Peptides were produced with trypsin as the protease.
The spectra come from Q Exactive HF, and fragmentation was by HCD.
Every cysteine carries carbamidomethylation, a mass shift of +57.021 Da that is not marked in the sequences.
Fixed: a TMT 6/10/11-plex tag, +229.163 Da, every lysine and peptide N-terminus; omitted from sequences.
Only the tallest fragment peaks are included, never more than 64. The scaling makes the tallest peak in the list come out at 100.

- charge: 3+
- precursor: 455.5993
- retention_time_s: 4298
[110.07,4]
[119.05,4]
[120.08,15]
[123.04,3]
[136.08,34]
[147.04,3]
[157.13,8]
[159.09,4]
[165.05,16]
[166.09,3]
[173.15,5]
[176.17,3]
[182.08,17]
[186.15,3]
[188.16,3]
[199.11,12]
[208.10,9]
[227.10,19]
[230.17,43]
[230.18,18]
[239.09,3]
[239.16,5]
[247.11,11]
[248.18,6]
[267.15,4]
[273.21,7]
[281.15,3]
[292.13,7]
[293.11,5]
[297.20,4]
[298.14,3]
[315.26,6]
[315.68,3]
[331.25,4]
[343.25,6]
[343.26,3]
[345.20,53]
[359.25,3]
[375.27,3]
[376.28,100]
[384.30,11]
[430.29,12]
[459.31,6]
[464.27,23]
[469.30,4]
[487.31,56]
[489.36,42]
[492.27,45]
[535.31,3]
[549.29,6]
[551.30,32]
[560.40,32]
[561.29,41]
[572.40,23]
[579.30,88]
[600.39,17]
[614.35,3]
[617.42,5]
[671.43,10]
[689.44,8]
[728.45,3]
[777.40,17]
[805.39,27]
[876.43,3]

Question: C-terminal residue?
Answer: K (lysine).

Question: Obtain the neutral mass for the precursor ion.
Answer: The calculation (m/z − 1.00728) × 3 returns 1363.776 Da.

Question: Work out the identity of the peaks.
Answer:
* 376.28 = y1 +K
* 489.36 = y2 +L
* 560.40 = y3 +A
* 689.44 = y4 +E
* 345.20 = b1 +D
* 492.27 = b2 +F
* 579.30 = b3 +S
* 805.39 = b5 +PE
* 876.43 = b6 +A
* 359.25 = y1-NH3
* 671.43 = y4-H2O
* 561.29 = b3-H2O
* 464.27 = a2
* 551.30 = a3
* 777.40 = a5
* 199.11 = PE-CO internal
* 227.10 = PE internal
* 298.14 = PEA internal
* 120.08 = immonium F
* 230.17 = tag ion

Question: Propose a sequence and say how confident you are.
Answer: DFSPEALK
Confidence in the match: 99%

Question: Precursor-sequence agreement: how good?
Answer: The computed m/z is 455.5990; the error is therefore +0.6 ppm.